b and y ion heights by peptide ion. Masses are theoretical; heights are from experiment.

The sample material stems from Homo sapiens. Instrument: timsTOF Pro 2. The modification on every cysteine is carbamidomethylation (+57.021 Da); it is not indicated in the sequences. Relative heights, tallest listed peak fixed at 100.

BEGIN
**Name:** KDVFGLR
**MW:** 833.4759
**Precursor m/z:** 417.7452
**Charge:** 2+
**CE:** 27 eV
M/Z        rel_int    assignment
================================
706.388    100.00     y6+
591.361    65.09      y5+
547.287    43.58      b5+
345.224    42.94      y3+
492.293    40.70      y4+
244.129    38.13      b2+
END

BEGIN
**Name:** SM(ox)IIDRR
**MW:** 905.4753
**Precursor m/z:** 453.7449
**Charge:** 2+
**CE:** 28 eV
M/Z        rel_int    assignment
================================
331.220    100.00     y2+
672.415    97.51      y5+
348.159    91.75      b3+
559.331    58.69      y4+
576.270    50.39      b5+
461.243    13.22      b4+
END

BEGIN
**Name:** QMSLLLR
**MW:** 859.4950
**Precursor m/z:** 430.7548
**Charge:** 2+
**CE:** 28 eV
M/Z        rel_int    assignment
================================
401.287    100.00     y3+
601.403    100.00     y5+
288.203    69.19      y2+
514.371    37.50      y4+
732.444    26.61      y6+
686.391    21.53      b6+
END

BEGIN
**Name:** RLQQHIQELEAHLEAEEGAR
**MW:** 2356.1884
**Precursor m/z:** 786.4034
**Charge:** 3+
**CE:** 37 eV
M/Z        rel_int    assignment
================================
506.246    100.00     y9++
541.765    72.90      y10++
761.342    70.75      y7+
663.369    64.84      b5+
573.823    62.70      b9++
798.934    55.91      b13++
673.862    51.71      b11++
904.511    46.19      b7+
742.392    38.99      b12++
662.828    36.01      y12++
638.344    33.47      b10++
1011.485   28.39      y9+
874.427    27.54      y8+
1082.522   17.80      y10+
632.300    14.40      y6+
END

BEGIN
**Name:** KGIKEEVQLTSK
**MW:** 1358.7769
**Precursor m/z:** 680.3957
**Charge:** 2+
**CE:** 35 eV
M/Z        rel_int    assignment
================================
1126.647   100.00     b10+
335.193    99.17      y3+
784.456    82.52      b7+
933.489    79.98      y8+
1174.668   77.49      y10+
1213.679   52.49      b11+
1061.584   40.84      y9+
912.515    36.67      b8+
END

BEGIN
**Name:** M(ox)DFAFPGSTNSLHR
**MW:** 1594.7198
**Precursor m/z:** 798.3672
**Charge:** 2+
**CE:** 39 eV
M/Z        rel_int    assignment
================================
410.138    100.00     b3+
481.175    94.43      b4+
1186.596   71.44      y11+
628.244    70.80      b5+
968.491    58.40      y9+
725.296    57.13      b6+
626.337    55.91      y5+
1115.559   55.27      y10+
512.294    52.78      y4+
END

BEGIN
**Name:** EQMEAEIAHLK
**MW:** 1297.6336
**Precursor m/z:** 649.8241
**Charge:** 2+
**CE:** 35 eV
M/Z        rel_int    assignment
================================
397.256    100.00     y3+
581.377    62.26      y5+
468.293    43.41      y4+
710.420    40.87      y6+
910.499    38.99      y8+
389.149    33.01      b3+
831.355    32.71      b7+
781.457    31.45      y7+
1041.540   21.70      y9+
END

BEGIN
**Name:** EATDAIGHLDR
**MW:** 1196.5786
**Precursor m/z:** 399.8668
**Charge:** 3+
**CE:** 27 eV
M/Z        rel_int    assignment
================================
597.310    100.00     y5+
355.701    67.09      y6++
781.432    60.84      y7+
290.146    56.69      y2+
896.458    42.92      y8+
299.159    35.84      y5++
499.257    35.42      y9++
403.230    35.01      y3+
391.219    32.08      y7++
540.289    32.08      y4+
710.394    21.25      y6+
END

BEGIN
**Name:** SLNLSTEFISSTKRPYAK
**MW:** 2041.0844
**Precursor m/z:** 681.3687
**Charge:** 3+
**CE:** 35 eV
M/Z        rel_int    assignment
================================
315.166    100.00     b3+
649.367    94.68      y11++
864.470    88.18      y15++
764.412    66.85      y13++
912.978    65.67      b16++
921.491    65.09      y16++
807.928    64.50      y14++
575.833    47.34      y10++
950.542    40.82      y8+
END

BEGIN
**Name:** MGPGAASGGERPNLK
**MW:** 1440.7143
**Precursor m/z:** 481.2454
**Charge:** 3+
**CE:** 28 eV
M/Z        rel_int    assignment
================================
550.296    100.00     y11++
655.844    98.54      y14++
578.807    92.24      y12++
514.778    68.90      y10++
407.233    53.32      y7++
957.511    52.25      y9+
627.394    50.39      y5+
870.479    48.14      y8+
627.333    47.41      y13++
471.293    46.29      y4+
1099.585   45.56      y11+
479.259    41.48      y9++
1156.607   28.15      y12+
1028.548   20.74      y10+
813.458    9.63       y7+
END

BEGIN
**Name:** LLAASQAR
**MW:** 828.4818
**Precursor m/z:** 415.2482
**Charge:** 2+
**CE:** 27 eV
M/Z        rel_int    assignment
================================
298.213    100.00     b3+
532.284    56.25      y5+
603.321    54.15      y6+
461.247    52.59      y4+
716.405    31.76      y7+
END

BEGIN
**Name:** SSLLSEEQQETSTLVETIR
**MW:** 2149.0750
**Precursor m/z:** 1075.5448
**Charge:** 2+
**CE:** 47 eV
M/Z        rel_int    assignment
================================
918.525    100.00     y8+
518.293    55.42      y4+
617.362    50.83      y5+
1019.573   48.34      y9+
730.446    27.91      y6+
1404.733   27.91      y12+
874.415    27.08      b8+
831.493    24.17      y7+
END

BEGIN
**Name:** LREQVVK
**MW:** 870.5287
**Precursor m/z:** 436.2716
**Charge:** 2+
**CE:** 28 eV
M/Z        rel_int    assignment
================================
626.362    100.00     b5+
527.294    45.90      b4+
725.430    44.21      b6+
246.181    11.14      y2+
270.192    10.13      b2+
345.250    8.23       y3+
602.351    7.89       y5+
758.452    7.78       y6+
399.235    6.99       b3+
473.308    6.32       y4+
END